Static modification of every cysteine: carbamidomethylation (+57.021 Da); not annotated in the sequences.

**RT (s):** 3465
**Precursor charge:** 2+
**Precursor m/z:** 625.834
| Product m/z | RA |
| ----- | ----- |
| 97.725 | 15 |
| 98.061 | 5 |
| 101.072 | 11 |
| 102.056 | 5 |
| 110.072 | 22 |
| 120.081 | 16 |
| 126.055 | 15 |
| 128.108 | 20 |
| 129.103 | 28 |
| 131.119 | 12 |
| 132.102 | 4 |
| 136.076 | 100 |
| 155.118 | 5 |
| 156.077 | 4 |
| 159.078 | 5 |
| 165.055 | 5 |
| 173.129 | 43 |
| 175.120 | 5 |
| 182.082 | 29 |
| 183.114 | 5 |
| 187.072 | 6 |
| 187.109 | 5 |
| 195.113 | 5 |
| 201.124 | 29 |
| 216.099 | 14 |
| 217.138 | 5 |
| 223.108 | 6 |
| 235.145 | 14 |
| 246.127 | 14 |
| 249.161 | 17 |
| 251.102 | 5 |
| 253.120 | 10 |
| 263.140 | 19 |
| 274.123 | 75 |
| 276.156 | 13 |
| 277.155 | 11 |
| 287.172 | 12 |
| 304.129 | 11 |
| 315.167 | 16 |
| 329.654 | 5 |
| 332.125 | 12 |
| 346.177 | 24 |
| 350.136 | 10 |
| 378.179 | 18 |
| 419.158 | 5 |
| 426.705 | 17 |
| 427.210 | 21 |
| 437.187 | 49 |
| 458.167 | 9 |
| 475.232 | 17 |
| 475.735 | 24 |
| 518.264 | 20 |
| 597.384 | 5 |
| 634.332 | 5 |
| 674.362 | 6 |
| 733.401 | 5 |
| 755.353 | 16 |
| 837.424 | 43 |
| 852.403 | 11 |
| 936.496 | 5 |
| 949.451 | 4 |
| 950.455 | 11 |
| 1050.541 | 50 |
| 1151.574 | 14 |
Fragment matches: 136.076 [immonium Y]; 173.129 [a2]; 182.082 [y1]; 183.114 [b2-H2O]; 201.124 [b2]; 216.099 [int(TGG)]; 253.120 [y2]; 287.172 [a4]; 315.167 [b4]; 518.264 [y5]; 674.362 [y6]; 733.401 [b7]; 837.424 [y7]; 936.496 [y8]; 1050.541 [y10]; 1151.574 [y11]
Candidate: VTGGVYRPPAAY (confidence 0.99)
Modifications: none | Elemental formula: C58H87N15O16 | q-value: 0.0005 | Organism: Nematostella vectensis | Precursor neutral mass: 1249.653 Da | Specificity: one end was not made by the enzyme

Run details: Species sampled: Nematostella vectensis. Recorded for this sample: material: whole polyps (3 females pooled); strain: North Carolina population; treatment: control (20 °C, normal conditions). The digest was prepared with trypsin. Fragment spectra were generated by HCD and measured on Q Exactive.